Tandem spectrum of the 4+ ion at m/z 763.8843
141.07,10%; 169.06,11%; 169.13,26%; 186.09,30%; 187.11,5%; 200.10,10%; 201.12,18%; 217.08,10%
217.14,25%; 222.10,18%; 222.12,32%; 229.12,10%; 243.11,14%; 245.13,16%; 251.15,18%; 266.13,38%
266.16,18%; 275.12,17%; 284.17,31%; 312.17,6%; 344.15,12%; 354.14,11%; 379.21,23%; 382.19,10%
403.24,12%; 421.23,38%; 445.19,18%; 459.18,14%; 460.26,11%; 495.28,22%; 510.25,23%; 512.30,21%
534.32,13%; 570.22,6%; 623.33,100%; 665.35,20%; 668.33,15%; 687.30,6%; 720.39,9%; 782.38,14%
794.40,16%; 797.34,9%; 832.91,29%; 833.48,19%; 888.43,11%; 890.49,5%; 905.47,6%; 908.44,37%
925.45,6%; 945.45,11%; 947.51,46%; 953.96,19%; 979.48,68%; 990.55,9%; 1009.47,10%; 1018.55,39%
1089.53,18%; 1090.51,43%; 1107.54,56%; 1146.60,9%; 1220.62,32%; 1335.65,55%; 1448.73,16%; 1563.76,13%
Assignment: IMIHQPLGGAQGGQTDIDIQANEMLHHK, 0.99
PTMs: none | Bond coverage: 22 of 27 | Source protein: ATP-dependent Clp protease proteolytic subunit (KK1_030780, A0A151RYF7) | Position in protein: 174-201 | Organism: Cajanus cajan | Precursor neutral mass: 3051.508 Da | Order not fixed by the main ion series: I1-M2, I3-H4, L7-G8, G13-Q14, H27-K28
Peak labels: 284.17 -> y2; 421.23 -> y3; 534.32 -> y4; 665.35 -> y5; 794.40 -> y6; 908.44 -> y7; 979.48 -> y8; 1107.54 -> y9; 1220.62 -> y10; 1335.65 -> y11; 668.33 -> y11 2+; 1448.73 -> y12; 1563.76 -> y13; 782.38 -> y13 2+; 832.91 -> y14 2+; 925.45 -> y16 2+; 953.96 -> y17 2+; 245.13 -> b2; 495.28 -> b4; 623.33 -> b5; 312.17 -> b5 2+; 720.39 -> b6; 890.49 -> b8; 947.51 -> b9; 1018.55 -> b10; 1146.60 -> b11; 266.16 -> y2-H2O; 1089.53 -> y9-H2O; 1090.51 -> y9-NH3; 888.43 -> y15-NH3 2+; 945.45 -> y17-NH3 2+; 1009.47 -> y18-NH3 2+; 217.14 -> a2; 990.55 -> a10; 186.09 -> internal QG; 200.10 -> internal AQ; 201.12 -> internal DI-CO; 217.08 -> internal TD; 229.12 -> internal DI; 243.11 -> internal QGG; 251.15 -> internal IH; 266.13 -> internal HQ; 275.12 -> internal HH; 344.15 -> internal DID; 379.21 -> internal IHQ; 382.19 -> internal MIH; 445.19 -> internal TDID; 510.25 -> internal MIHQ

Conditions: The sample comes from Cajanus cajan. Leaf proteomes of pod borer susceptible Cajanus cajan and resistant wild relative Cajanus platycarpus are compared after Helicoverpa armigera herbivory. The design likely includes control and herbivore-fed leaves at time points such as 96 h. Experimental condition: material: leaf. Proteolytic enzyme: trypsin. Analysis was carried out on Q Exactive HF.